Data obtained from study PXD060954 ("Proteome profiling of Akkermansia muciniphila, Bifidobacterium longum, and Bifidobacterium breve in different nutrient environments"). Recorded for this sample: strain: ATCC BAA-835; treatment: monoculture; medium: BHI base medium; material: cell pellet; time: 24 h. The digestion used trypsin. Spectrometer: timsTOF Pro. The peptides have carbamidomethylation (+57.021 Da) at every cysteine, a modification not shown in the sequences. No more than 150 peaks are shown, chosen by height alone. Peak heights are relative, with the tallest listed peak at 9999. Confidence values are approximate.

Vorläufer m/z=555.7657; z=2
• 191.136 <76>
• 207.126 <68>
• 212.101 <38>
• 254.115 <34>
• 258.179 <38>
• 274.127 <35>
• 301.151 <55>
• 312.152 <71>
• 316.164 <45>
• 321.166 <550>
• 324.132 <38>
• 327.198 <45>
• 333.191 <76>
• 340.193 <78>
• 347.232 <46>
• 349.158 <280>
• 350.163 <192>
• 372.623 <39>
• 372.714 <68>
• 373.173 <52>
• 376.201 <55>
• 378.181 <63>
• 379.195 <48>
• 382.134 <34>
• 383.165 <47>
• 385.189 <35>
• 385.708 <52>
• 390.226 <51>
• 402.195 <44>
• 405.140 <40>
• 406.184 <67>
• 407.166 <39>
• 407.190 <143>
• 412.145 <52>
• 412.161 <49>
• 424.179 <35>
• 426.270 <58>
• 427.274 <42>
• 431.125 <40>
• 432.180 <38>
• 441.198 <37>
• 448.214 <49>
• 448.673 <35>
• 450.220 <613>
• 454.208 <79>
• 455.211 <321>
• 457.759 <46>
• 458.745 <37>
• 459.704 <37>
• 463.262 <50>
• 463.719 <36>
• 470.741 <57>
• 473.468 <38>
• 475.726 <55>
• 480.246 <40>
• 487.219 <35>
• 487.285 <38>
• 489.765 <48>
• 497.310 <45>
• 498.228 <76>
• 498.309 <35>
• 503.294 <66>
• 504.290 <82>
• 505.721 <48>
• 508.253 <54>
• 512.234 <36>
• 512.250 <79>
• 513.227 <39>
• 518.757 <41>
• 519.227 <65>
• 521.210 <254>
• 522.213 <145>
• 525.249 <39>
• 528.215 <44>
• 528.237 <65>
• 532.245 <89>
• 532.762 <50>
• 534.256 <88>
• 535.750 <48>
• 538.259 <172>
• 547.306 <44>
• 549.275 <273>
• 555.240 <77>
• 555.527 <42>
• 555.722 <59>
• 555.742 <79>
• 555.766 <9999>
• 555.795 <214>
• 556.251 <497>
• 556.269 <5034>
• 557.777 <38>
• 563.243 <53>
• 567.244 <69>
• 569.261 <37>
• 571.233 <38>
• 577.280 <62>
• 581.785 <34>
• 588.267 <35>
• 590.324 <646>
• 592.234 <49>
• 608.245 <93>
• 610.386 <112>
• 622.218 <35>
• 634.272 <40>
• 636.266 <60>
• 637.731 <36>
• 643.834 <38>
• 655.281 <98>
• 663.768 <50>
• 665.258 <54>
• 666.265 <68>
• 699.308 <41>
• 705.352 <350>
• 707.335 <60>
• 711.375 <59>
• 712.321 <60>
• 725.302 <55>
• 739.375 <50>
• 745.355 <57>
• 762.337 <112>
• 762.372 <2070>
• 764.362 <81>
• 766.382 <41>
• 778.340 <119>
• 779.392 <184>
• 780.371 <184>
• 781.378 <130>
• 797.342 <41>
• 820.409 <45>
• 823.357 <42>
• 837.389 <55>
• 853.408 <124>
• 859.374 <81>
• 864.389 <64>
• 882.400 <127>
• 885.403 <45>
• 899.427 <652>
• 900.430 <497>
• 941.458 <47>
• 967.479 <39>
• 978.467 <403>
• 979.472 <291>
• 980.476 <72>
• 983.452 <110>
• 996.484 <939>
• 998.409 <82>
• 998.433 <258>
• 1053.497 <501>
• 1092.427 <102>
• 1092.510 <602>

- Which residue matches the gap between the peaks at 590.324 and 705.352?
  The separation is 115.028, consistent with aspartate (D) at residue mass 115.027.

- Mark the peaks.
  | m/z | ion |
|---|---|
| 333.191 | y(3) |
| 503.294 | y(5) |
| 590.324 | y(6) |
| 705.352 | y(7) |
| 762.372 | y(8) |
| 899.427 | y(9) |
| 450.220 | y(9)²⁺ |
| 996.484 | y(10) |
| 1053.497 | y(11) |
| 212.101 | b(3) |
| 349.158 | b(4) |
| 406.184 | b(5) |
| 521.210 | b(6) |
| 608.245 | b(7) |
| 665.258 | b(8) |
| 778.340 | b(9) |
| 316.164 | y(3)-NH3 |
| 745.355 | y(8)-NH3 |
| 373.173 | y(8)-NH3²⁺ |
| 882.400 | y(9)-NH3 |
| 978.467 | y(10)-H2O |
| 324.132 | b(8)-H2O²⁺ |
| 459.704 | b(11)-H2O²⁺ |
| 321.166 | a(4) |
| 555.766 | precursor²⁺ |
| 407.166 | int. PHGD |
| 522.213 | b(6) isotope |
| 556.269 | precursor²⁺ isotope |
| 900.430 | y(9) isotope |
| 979.472 | y(10)-H2O isotope |
| 980.476 | y(10)-H2O 2nd isotope |

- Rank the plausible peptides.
  1. GGPHGDSGLTGR	99%